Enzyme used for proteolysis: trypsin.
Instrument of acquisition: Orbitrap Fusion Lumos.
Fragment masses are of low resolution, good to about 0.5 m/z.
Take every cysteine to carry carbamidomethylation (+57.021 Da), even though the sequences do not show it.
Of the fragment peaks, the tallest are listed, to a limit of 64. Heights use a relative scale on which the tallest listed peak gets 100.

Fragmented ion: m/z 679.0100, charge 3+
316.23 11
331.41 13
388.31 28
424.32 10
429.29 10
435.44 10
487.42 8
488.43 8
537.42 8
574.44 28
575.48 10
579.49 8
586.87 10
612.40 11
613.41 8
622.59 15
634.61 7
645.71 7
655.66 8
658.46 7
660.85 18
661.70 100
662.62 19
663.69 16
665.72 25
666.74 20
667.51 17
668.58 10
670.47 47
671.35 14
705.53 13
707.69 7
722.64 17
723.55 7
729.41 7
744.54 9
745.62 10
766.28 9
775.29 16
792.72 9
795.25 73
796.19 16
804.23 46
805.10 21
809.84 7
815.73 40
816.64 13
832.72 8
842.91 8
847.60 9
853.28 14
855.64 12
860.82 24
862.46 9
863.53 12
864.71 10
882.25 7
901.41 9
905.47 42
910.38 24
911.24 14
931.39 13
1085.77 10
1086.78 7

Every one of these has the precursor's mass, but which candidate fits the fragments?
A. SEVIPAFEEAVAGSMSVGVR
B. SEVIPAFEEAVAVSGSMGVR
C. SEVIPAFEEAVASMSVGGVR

Option C. A count of matched b and y ions gives 9 for A, 9 for B and 13 for C.

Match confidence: 0.99
Fragment matches: y(16)-18^2 795.25, y(16)^2 804.23, b(16)-18^2 815.73, y(4) 388.31, y(6) 574.44, y(17)^2 860.82, y(18)^2 910.38, b(14)-18^2 722.64, b(12)^2 622.59, b(17)^2 853.28, y(3) 331.41, b(19)^2 931.39, y(7) 705.53, y(9) 863.53, b(3) 316.23, y(6)+i 575.48, b(4) 429.29, b(11)^2 586.87, b(7) 744.54, y(5) 487.42, b(6)-18 579.49, b(10)^2 537.42